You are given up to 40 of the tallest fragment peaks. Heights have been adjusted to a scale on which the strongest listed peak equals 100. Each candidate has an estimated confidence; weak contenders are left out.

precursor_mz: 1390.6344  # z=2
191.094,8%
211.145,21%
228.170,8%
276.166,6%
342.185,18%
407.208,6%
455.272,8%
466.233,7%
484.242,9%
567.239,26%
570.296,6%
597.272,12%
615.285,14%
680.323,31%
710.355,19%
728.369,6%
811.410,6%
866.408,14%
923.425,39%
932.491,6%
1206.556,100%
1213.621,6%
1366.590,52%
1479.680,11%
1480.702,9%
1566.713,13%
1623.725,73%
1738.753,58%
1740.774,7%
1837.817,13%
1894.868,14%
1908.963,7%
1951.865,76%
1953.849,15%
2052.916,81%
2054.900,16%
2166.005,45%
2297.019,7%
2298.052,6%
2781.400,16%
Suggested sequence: DGTPLMLTGGVDGSLC(+57.02)PWGWLC(+57.02)MTR - 99%
Chemical formula: C120H186N32O36S4
Precursor error: -1.7 ppm
Protein match: Actinorhodin polyketide putative beta-ketoacyl synthase 2 (SRIMR7_02400, A0ABY3YSM7)
Residues: 195-219
Species: Streptomyces rimosus
Neutral mass: 2779.254 Da
Residues whose order the peaks leave open: D1-L5, P17-W18, T24-R25
Fragment matches:
211.145  PL internal
276.166  y2
342.185  PLM internal
407.208  y3
455.272  PLML internal
466.233  b5-H2O
484.242  b5
567.239  y4
597.272  b6-H2O
615.285  b6
680.323  y5
710.355  b7-H2O
728.369  b7
811.410  b8-H2O
866.408  y6
923.425  y7
1206.556  y9
1366.590  y10
1479.680  y11
1566.713  y12
1623.725  y13
1738.753  y14
1837.817  y15
1894.868  y16
1951.865  y17
2052.916  y18
2166.005  y19
2297.019  y20

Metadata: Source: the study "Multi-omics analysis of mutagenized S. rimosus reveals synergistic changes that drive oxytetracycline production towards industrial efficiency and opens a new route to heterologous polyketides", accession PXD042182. This one is from Streptomyces rimosus subsp. rimosus. The sample: material: cells. Peptides were generated by digestion with trypsin. MS/MS acquired on Q Exactive HF. Fragment peaks have been charge-reduced to 1+ wherever their charge could be determined.